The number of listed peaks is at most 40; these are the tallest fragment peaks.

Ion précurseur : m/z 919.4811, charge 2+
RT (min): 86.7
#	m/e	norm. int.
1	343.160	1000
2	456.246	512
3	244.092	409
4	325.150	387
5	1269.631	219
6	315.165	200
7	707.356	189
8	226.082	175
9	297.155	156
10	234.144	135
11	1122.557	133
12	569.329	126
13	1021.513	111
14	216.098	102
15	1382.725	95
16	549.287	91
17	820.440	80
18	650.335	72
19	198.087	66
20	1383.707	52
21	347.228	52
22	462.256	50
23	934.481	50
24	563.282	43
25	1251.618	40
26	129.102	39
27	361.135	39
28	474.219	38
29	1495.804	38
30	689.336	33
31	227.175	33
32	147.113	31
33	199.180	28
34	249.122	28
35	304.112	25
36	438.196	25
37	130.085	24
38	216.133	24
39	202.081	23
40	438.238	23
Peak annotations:
129.102,y1-H2O
130.085,y1-NH3
147.113,y1
199.180,int(LI-CO)
202.081,int(SN)
216.098,a2
216.133,y2-H2O
226.082,b2-H2O
227.175,int(LI)
234.144,y2
244.092,b2
249.122,int(FT)
304.112,int(TSD)
315.165,a3
325.150,b3-H2O
343.160,b3
347.228,y3
361.135,int(GTSD)
438.238,b4-H2O
456.246,b4
462.256,y4
549.287,y5
569.329,b5
650.335,y6
707.356,y7
820.440,y8
934.481,y9
1021.513,y10
1122.557,y11
1251.618,y12-H2O
1269.631,y12
1382.725,y13
1495.804,y14
ID: [Formyl]-NTVLIFTSNLGTSDISK
Confidence: 0.90
Mods: formylation on the N-terminus
Molecular formula: C80H132N20O29
Precursor mass error: +0.4 ppm
Cleavages seen: 15 of 16
From protein: ATP-dependent Clp protease ATP-binding subunit ClpC1 (clpC1, A0R574)
Position in protein: 659-675
Species: Mycolicibacterium smegmatis

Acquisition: Species of origin: Mycolicibacterium smegmatis MC2 155. The sample: strain: MC2155; treatment: anti-FLAG co-immunoprecipitation. Proteolysis: trypsin. Mass spectrometer used: Q Exactive.